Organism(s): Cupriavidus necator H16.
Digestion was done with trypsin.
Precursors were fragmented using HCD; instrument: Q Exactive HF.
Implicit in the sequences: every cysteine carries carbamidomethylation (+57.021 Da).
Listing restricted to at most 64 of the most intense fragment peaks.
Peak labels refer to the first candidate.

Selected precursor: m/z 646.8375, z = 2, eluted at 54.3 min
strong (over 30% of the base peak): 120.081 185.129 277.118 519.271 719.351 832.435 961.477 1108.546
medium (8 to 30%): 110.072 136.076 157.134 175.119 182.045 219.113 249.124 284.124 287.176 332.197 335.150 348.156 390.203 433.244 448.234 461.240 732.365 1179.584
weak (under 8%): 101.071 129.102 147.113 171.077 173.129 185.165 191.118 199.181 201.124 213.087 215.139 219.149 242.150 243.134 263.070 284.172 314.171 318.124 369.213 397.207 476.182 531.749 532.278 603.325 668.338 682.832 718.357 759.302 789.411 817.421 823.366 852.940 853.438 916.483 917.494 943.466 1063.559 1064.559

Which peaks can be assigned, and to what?
| m/z | ion |
|---|---|
| 120.08 | immonium F |
| 157.13 | a2 |
| 175.12 | y1 |
| 185.13 | b2 |
| 191.12 | internal-AF-CO |
| 215.14 | internal-EL-CO |
| 219.11 | internal-AF |
| 243.13 | internal-EL |
| 249.12 | internal-FE-CO |
| 277.12 | internal-FE |
| 314.17 | internal-ELA |
| 318.12 | y2-NH3 |
| 332.20 | b3 |
| 335.15 | y2 |
| 348.16 | internal-AFE |
| 390.20 | internal-FEL |
| 433.24 | a4 |
| 448.23 | y3 |
| 461.24 | b4 |
| 519.27 | y4 |
| 719.35 | y6 |
| 832.44 | y7 |
| 943.47 | y8-H2O |
| 961.48 | y8 |
| 1108.55 | y9 |
| 1179.58 | y10 |

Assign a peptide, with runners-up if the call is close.
LAFELAEALCR 99%
Likely interfering peptide: DM(ox)GGVPDAIFVVDVGYHK, 3+, precursor 645.65. Ions: y1 147.11, b2 263.07, y2 284.17, b5 476.18, y5 603.33, y6 718.36, b8 759.30, y7 817.42, y8 916.48, y9 1063.56